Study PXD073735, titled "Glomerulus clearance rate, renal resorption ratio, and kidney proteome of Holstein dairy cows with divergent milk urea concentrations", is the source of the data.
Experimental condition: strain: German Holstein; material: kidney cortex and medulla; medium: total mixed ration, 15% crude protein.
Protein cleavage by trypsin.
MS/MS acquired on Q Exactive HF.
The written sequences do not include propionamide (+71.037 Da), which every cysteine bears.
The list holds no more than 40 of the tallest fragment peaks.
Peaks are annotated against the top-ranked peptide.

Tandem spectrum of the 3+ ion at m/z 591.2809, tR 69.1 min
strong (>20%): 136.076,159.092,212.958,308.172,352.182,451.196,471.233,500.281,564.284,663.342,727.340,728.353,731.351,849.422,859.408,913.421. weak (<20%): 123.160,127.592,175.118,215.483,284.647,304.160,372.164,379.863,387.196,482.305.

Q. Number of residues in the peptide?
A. It has 13 residues.

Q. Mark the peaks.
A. 175.118 is y(1), 304.160 is y(2), 451.196 is y(3), 564.284 is y(4), 727.340 is y(5), 913.421 is y(6), 308.172 is b(3), 471.233 is b(4), 284.647 is b(5)^2, 731.351 is b(6), 859.408 is b(7), 387.196 is y(3)-CH4SO, 500.281 is y(4)-CH4SO, 663.342 is y(5)-CH4SO, 849.422 is y(6)-CH4SO, 372.164 is int(AHY), 136.076 is Y immonium, 159.092 is W immonium

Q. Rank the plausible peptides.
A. VAHYPYQWYLM[Oxidation]ER
Estimated confidence: 0.99

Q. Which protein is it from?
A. NADH dehydrogenase [ubiquinone] 1 alpha subcomplex subunit 1 (NDUFA1, Q02377), residues 38 to 50.